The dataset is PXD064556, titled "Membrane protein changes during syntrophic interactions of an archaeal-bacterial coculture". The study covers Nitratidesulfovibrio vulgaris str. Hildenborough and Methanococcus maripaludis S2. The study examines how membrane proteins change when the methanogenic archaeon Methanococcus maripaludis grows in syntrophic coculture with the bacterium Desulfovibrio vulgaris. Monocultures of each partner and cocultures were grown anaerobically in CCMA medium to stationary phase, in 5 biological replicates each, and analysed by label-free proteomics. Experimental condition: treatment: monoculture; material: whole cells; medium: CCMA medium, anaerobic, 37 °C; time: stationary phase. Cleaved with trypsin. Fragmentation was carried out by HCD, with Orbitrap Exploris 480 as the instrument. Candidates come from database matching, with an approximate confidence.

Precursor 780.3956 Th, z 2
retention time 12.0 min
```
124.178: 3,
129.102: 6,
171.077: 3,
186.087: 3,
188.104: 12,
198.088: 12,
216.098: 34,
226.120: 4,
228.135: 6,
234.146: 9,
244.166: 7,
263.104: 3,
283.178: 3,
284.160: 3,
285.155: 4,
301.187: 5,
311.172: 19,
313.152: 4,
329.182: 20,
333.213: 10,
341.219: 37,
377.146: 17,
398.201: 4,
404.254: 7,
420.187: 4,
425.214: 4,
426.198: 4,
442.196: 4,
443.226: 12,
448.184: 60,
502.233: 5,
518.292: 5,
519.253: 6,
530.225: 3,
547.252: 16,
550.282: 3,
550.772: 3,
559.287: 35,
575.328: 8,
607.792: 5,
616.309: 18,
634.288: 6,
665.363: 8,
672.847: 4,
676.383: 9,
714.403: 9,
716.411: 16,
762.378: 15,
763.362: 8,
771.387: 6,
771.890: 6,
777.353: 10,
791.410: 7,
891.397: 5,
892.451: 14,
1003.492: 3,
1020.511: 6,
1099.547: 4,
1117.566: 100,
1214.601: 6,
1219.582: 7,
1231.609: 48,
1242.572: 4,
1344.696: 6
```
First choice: NTINPQTDTPHPPK
Certainty: high, 99%
Chemical formula: C67H106N20O23
Calculated mass: 1558.7740 Da
Precursor mass error: +1.7 ppm
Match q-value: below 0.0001
From protein: Ribosome maturation protein SDO1 (MMP0250, Q6M0M0)
Residues: 110-123
Observed mass: 1558.777 Da
Ion assignments:
129.10  y1-H2O
188.10  a2
198.09  b2-H2O
216.10  b2
226.12  internal PQ
228.14  internal IN
244.17  y2
301.19  a3
311.17  b3-H2O
329.18  b3
341.22  y3
425.21  b4-H2O
426.20  b4-NH3
442.20  internal PQTD
443.23  b4
550.28  y10-H2O(2+)
550.77  y10-NH3(2+)
559.29  y10(2+)
575.33  y5
607.79  y11-NH3(2+)
616.31  y11(2+)
672.85  y12(2+)
676.38  y6
771.39  parent-H2O(2+)
771.89  parent-NH3(2+)
791.41  y7
892.45  y8
1003.49  y9-NH3
1020.51  y9
1099.55  y10-H2O
1117.57  y10
1219.58  b11
1231.61  y11
1344.70  y12